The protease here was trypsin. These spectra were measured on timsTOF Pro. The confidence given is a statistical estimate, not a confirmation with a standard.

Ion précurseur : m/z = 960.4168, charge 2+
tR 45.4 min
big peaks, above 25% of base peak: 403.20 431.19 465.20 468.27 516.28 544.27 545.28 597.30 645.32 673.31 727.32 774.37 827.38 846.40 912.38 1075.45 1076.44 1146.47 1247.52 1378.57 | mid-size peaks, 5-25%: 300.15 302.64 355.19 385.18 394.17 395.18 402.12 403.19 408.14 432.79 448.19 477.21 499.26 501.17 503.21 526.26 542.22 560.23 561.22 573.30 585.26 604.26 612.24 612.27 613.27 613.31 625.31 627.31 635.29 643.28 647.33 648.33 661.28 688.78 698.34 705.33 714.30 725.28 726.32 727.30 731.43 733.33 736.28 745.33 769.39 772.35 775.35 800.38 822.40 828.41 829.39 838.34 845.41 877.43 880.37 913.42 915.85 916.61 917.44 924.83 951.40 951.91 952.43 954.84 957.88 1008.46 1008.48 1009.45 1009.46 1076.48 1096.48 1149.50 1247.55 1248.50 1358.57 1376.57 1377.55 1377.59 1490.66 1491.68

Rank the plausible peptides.
#1 LGEMIETAYGENFAC[Carbamidomethyl]SK (0.99)

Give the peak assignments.
516.28,a5
912.38,y8
431.19,b4
1075.45,y9
465.20,y4
673.31,b6
1146.47,y10
827.38,b8-H2O
544.27,b5
774.37,b7
645.32,a6
403.20,a4
1376.57,y12
951.91,p-NH3++
726.32,y6
612.27,y5
951.40,p-H2O++
526.26,b5-H2O
503.21,internal EMIE
838.34,y7-NH3
745.33,y13++
300.15,b3
1358.57,y12-H2O
394.17,y3
448.19,y4-NH3
1247.55,y11
845.41,b8
688.78,y12++
1008.48,b9